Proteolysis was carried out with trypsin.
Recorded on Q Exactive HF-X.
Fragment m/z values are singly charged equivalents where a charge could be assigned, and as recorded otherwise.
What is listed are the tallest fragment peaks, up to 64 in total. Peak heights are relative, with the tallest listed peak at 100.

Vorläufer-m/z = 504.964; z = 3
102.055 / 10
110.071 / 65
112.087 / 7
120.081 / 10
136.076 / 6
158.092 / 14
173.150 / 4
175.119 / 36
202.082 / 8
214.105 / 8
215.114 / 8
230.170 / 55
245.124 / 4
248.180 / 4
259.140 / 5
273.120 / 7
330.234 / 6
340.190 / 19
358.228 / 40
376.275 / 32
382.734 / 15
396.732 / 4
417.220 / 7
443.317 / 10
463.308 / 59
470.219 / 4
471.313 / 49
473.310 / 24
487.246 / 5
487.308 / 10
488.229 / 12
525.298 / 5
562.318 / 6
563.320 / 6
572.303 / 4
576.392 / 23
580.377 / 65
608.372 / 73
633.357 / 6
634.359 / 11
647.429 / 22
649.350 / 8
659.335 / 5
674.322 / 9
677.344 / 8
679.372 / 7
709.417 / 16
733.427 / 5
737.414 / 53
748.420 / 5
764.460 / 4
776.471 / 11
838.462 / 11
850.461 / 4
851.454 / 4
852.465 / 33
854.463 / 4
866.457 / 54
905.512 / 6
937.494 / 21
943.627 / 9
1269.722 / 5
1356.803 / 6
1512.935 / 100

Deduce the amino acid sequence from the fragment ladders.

With a charge of 3+, the precursor at m/z 504.964 amounts to 1511.870 Da as a neutral molecule.

y ions in order from the C-terminus, measured from water plus a proton (19.018):
y1 376.275: +357.257 = K(+229.16)
y2 463.308: +87.033 = S
y3 576.392: +113.084 = L/I
y4 647.429: +71.037 = A
y5 776.471: +129.042 = E
y6 905.512: +129.041 = E
MH+ exceeds the last y ion by 607.37, corresponding to unidentified residues

b ions, from the N-terminus, starting at a proton (1.007):
b1 358.228: +357.221 = Q with the terminal +229.16
b2 471.313: +113.085 = L/I
b3 608.372: +137.059 = H
b4 737.414: +129.042 = E
b5 866.457: +129.043 = E
b6 937.494: +71.037 = A
MH+ - H2O - last b ion: 557.37 = unidentified residues

The peptide in the match is [TMT6plex]-QIHEEALSK[TMT6plex], at 1511.871 Da by calculation. The ladders do not distinguish L from I.

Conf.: 99%
Assigned peaks: 376.275 [y(1)], 463.308 [y(2)], 576.392 [y(3)], 647.429 [y(4)], 776.471 [y(5)], 905.512 [y(6)], 358.228 [b(1)], 471.313 [b(2)], 608.372 [b(3)], 737.414 [b(4)], 866.457 [b(5)], 937.494 [b(6)], 330.234 [a(1)], 443.317 [a(2)], 580.377 [a(3)], 709.417 [a(4)], 838.462 [a(5)], 102.055 [Imm-E], 110.071 [Imm-H], 230.170 [cleaved tag]